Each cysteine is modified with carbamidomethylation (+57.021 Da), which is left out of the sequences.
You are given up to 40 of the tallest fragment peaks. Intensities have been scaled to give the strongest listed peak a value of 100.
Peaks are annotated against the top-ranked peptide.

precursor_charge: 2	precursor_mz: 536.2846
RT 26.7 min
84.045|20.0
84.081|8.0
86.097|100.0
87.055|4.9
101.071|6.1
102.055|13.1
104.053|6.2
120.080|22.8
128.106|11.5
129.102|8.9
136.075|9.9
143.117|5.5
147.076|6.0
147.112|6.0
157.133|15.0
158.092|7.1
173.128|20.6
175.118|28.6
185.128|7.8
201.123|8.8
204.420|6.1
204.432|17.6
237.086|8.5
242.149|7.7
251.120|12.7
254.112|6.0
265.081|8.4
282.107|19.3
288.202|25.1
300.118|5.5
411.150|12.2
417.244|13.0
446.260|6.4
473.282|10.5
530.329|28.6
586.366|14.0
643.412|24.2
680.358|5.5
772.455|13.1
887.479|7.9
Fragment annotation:
* 175.118 = y1
* 288.202 = y2
* 417.244 = y3
* 530.329 = y4
* 643.412 = y5
* 772.455 = y6
* 300.118 = b3
* 158.092 = y1-NH3
* 282.107 = b3-H2O
* 411.150 = b4-H2O
* 84.045 = imm E-H2O
* 86.097 = imm L/I
* 102.055 = imm E
Call: [+42.0106]-AGEELIELR
How sure: favoured, 80%
Lower-ranked matches: none
Observed mass: 1070.555 Da

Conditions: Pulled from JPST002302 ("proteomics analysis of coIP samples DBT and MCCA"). Organism(s): Mus musculus. Digestion protease: trypsin. Acquired on Q Exactive with HCD.